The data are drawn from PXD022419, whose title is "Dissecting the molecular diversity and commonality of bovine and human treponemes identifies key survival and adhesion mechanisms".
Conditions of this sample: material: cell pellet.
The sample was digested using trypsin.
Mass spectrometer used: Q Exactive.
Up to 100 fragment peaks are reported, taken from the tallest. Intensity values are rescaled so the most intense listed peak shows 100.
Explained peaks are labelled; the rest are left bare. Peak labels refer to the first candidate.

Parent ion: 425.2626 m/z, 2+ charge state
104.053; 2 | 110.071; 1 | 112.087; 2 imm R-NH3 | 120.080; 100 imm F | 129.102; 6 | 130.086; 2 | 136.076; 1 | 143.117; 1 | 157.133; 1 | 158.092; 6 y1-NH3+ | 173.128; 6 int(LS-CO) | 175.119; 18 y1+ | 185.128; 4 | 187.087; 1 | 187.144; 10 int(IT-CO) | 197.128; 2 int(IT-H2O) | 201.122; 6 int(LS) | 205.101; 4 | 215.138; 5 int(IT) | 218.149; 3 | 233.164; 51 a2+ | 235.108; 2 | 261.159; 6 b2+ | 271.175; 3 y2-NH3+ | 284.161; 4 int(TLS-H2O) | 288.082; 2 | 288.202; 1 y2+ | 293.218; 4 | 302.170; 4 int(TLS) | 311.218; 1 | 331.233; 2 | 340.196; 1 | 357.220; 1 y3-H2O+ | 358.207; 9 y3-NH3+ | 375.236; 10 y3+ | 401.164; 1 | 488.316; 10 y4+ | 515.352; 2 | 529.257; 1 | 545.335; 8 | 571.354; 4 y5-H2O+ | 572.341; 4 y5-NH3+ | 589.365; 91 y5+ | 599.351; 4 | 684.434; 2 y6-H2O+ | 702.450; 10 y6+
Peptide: FITLSLR - 99%
Molecular formula: C40H68N10O10; Bond coverage: 6 of 6; Observed mass: 848.511 Da; Stretches of unproven order: none